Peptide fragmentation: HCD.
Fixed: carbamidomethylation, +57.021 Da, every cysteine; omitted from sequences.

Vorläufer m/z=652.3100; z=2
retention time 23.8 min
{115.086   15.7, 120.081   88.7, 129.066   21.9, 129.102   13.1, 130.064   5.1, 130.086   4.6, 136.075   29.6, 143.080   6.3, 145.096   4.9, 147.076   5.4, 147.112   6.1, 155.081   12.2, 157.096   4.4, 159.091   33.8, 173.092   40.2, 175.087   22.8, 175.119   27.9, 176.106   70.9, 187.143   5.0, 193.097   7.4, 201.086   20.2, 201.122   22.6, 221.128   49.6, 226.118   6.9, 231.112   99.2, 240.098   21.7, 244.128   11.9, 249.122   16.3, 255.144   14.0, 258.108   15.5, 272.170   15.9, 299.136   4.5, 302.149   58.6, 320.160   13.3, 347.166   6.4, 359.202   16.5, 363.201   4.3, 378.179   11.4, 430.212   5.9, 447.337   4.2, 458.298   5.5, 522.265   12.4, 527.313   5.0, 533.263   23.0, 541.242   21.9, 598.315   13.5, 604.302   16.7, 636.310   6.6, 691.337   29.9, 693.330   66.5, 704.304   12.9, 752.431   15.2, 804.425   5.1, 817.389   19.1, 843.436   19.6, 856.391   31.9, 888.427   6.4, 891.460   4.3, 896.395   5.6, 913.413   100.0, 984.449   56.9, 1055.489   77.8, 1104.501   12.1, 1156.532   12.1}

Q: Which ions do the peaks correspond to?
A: y_1 at 175.119; y_2 at 272.170; y_3 at 359.202; y_4 at 522.265; y_5 at 636.310; y_6 at 693.330; y_6 2+ at 347.166; y_7 at 856.391; y_8 at 913.413; y_9 at 984.449; y_10 at 1055.489; y_11 at 1156.532; b_2 at 249.122; b_3 at 320.160; y_2-NH3 at 255.144; y_8-NH3 at 896.395; b_2-H2O at 231.112; b_3-H2O at 302.149; b_5-H2O at 430.212; a_2 at 221.128; AA-CO internal at 115.086; AG internal at 129.066; AA internal at 143.080; TA-CO internal at 145.096; TA-H2O internal at 155.081; TA internal at 173.092; TAA-H2O internal at 226.118; TAA internal at 244.128; F immonium at 120.081; Y immonium at 136.075

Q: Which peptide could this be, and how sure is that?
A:
1) FTAAGYGNYSPR (almost certain)